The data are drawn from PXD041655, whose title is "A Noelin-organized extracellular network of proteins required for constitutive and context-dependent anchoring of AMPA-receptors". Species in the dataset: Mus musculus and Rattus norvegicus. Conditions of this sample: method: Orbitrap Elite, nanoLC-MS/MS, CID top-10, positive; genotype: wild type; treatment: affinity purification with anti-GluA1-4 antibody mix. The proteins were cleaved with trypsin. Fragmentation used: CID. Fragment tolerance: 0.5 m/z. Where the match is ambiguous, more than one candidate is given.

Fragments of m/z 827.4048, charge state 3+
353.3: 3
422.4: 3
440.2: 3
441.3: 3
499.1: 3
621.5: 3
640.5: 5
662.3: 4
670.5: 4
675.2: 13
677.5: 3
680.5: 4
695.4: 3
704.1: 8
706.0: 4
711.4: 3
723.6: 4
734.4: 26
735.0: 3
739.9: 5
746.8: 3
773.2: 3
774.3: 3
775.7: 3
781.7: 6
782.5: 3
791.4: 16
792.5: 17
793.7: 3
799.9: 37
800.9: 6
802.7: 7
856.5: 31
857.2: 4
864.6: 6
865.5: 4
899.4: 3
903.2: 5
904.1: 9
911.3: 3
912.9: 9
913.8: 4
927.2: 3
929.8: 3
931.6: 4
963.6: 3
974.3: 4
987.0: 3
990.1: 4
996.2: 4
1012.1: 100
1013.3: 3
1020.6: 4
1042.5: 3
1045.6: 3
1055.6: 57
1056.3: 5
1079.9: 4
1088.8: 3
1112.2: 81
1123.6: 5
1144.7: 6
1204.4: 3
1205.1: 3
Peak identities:
y9: 1123.6
y10++: 640.5
y11++: 706.0
y12++: 734.4
y13++: 799.9
y14++: 856.5
y15++: 912.9
y16++: 963.6
y17++: 1012.1
y17+++: 675.2
y18++: 1055.6
y18+++: 704.1
y19++: 1112.2
y15-H2O++: 904.1
b4-H2O: 440.2
Candidate peptides:
- QEISPTLLMGMRPLC[+57.0215]SAQYER [99%]
Calculated mass: 2479.2022 Da | Intensity explained: 65% | Bond coverage: 11 of 20 | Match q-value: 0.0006 | Taxon: Mus musculus | Measured neutral mass: 2479.193 Da | Residues whose order the peaks leave open: Q1-E2, P13-R21